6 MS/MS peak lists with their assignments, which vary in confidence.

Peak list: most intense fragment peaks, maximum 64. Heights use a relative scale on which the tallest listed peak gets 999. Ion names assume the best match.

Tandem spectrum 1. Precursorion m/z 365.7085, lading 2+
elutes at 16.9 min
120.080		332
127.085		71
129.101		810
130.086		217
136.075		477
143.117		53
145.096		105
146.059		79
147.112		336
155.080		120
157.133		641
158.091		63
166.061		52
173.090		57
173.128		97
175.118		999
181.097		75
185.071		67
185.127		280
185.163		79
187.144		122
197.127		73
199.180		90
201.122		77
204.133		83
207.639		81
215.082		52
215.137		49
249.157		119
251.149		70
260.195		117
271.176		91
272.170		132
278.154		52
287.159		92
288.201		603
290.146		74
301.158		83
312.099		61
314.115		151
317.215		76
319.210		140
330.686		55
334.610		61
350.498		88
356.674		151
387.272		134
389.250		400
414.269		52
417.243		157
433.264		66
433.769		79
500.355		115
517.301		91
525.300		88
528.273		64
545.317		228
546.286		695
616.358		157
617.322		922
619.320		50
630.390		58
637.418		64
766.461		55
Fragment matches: no assignments
Putative peptide: unknown

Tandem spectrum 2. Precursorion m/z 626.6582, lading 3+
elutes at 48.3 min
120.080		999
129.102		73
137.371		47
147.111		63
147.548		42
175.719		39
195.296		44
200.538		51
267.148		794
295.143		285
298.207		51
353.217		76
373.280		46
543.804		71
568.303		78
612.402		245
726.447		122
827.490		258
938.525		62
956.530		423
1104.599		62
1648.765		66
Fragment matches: no assignments
Putative peptide: not identified

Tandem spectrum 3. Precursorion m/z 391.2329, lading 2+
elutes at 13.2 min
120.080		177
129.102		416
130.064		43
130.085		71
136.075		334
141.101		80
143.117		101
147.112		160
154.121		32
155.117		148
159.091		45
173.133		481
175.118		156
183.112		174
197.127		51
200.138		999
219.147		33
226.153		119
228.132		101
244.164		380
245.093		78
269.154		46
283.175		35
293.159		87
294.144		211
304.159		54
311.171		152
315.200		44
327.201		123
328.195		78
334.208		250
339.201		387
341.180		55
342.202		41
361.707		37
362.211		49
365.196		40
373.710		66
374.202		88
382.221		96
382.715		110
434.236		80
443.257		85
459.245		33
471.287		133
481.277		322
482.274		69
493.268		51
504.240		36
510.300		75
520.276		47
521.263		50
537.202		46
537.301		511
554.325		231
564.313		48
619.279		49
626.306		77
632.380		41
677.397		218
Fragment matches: no assignments
Putative peptide: unassigned

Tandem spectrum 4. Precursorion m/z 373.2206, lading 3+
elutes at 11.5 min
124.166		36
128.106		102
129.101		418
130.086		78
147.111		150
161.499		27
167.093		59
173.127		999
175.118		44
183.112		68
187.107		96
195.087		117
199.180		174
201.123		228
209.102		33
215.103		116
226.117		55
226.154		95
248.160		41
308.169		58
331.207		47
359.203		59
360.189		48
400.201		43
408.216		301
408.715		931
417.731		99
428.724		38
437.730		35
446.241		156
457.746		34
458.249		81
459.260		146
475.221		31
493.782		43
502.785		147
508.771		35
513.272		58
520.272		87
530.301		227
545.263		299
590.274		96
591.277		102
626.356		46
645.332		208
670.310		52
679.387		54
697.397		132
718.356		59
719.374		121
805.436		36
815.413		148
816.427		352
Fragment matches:
| m/z | ion |
|---|---|
| 147.111 | y1 +K |
| 248.160 | y2 +T |
| 513.272 | y4 +QH |
| 626.356 | y5 +I |
| 697.397 | y6 +A |
| 417.731 | y7++ +H |
| 446.241 | y8++ +G |
| 502.785 | y9++ +L |
| 129.101 | y1-H2O |
| 130.086 | y1-NH3 |
| 679.387 | y6-H2O |
| 437.730 | y8-NH3++ |
| 493.782 | y9-H2O++ |
| 199.180 | a2 |
Putative peptide: LLGHAIQHTK - almost certain
Bond coverage: 8 of 9

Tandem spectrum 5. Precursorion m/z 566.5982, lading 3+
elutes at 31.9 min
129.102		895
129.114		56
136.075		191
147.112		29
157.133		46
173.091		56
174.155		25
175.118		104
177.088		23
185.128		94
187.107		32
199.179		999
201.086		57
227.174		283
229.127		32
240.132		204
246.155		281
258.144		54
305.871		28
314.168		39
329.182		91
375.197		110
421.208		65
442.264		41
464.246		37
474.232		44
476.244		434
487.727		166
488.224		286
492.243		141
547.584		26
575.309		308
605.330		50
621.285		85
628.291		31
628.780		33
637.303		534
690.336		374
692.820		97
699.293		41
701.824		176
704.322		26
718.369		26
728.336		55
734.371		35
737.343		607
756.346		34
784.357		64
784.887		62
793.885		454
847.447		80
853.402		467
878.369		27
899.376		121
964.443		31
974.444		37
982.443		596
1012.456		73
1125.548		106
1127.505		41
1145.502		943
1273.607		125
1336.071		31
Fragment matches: no assignments
Putative peptide: no confident match

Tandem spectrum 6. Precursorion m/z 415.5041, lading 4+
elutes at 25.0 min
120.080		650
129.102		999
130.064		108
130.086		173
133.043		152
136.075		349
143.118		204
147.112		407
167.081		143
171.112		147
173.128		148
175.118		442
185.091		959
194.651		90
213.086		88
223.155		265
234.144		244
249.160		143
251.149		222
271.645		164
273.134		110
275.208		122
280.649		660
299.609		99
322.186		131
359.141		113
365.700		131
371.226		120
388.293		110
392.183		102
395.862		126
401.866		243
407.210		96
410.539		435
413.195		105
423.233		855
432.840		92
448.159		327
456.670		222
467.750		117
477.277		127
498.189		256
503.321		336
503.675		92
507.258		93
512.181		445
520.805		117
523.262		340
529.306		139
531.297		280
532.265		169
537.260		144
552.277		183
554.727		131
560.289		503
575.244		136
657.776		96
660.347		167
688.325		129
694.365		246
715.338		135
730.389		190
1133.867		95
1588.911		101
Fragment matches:
| m/z | ion |
|---|---|
| 147.112 | y1 +K |
| 275.208 | y2 +K |
| 388.293 | y3 +L |
| 194.651 | y3++ |
| 503.321 | y4 +D |
| 251.149 | b2 +HI |
| 529.306 | b10++ |
| 129.102 | y1-H2O |
| 130.086 | y1-NH3 |
| 477.277 | b9-NH3++ |
| 520.805 | b10-NH3++ |
| 223.155 | a2 |
Putative peptide: HILKPIGPNSVDLKK - highly likely
Bond coverage: 6 of 14

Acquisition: This sample is of Caenorhabditis elegans origin. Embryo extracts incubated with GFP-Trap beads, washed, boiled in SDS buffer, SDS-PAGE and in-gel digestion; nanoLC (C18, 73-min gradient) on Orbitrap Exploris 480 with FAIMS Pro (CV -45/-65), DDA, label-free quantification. Conditions of this sample: material: embryos; treatment: heat stress (26 °C); extract: GFP-Trap immunoprecipitation. Enzyme: trypsin. The measurements used Orbitrap Exploris 480 as the mass spectrometer and HCD for fragmentation.